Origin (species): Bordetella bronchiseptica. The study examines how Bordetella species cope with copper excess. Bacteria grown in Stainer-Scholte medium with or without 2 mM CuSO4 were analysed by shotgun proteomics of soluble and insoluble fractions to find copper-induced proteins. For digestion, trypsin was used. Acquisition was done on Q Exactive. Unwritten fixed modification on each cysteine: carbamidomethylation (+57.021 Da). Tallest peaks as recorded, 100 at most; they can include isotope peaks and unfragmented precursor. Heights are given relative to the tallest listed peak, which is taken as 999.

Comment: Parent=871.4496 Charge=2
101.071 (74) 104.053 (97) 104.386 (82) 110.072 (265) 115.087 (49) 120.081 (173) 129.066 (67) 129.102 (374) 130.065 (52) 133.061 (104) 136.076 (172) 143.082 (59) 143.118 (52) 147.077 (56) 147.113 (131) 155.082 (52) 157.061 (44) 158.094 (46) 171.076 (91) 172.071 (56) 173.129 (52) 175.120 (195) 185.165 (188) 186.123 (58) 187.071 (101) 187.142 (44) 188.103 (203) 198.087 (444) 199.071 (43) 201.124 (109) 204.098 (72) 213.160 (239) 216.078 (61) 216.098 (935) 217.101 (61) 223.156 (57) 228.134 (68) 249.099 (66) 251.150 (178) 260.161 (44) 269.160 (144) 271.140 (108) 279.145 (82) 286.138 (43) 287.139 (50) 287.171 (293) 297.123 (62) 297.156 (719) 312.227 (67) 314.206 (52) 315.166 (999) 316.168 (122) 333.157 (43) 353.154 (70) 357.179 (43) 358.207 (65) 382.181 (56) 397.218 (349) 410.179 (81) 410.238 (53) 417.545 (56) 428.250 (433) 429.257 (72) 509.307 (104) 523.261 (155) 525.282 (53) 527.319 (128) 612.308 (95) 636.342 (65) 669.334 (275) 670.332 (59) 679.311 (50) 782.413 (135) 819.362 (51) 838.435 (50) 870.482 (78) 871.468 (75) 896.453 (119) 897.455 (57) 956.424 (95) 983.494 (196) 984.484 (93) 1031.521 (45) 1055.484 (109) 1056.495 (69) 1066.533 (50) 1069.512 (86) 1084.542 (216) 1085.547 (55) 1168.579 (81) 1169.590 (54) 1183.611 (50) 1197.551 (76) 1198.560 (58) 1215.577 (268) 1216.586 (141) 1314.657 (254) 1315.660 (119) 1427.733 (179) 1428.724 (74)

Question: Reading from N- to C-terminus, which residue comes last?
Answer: Glutamine (Q).

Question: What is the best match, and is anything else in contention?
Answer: NTVIVMTSNLGSQHIQ
Reliability: confident
Competing matches: n/a

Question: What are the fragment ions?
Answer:
- 101.071: imm. Q
- 104.053: imm. M
- 110.072: imm. H
- 129.066: y1-H2O
- 147.077: y1
- 173.129: internal TV-CO
- 185.165: internal VI-CO
- 188.103: a2
- 198.087: b2-H2O
- 199.071: b2-NH3
- 201.124: internal TV
- 213.160: internal VI
- 216.098: b2
- 217.101: b2 iso1
- 223.156: internal HI-CO
- 228.134: internal NL
- 251.150: internal HI
- 260.161: y2
- 287.171: a3
- 297.156: b3-H2O
- 312.227: internal VIV
- 314.206: internal TVI
- 315.166: b3
- 316.168: b3 iso1
- 353.154: internal SQH
- 397.218: y3
- 410.179: internal GSQH
- 410.238: b4-H2O
- 428.250: b4
- 429.257: b4 iso1
- 509.307: b5-H2O
- 525.282: y4
- 527.319: b5
- 612.308: y5
- 669.334: y6
- 670.332: y6 iso1
- 782.413: y7
- 896.453: y8
- 897.455: y8 iso1
- 983.494: y9
- 1066.533: y10-H2O
- 1084.542: y10
- 1085.547: y10 iso1
- 1197.551: y11-H2O
- 1198.560: y11-H2O iso1
- 1215.577: y11
- 1216.586: y11 iso1
- 1314.657: y12
- 1315.660: y12 iso1
- 1427.733: y13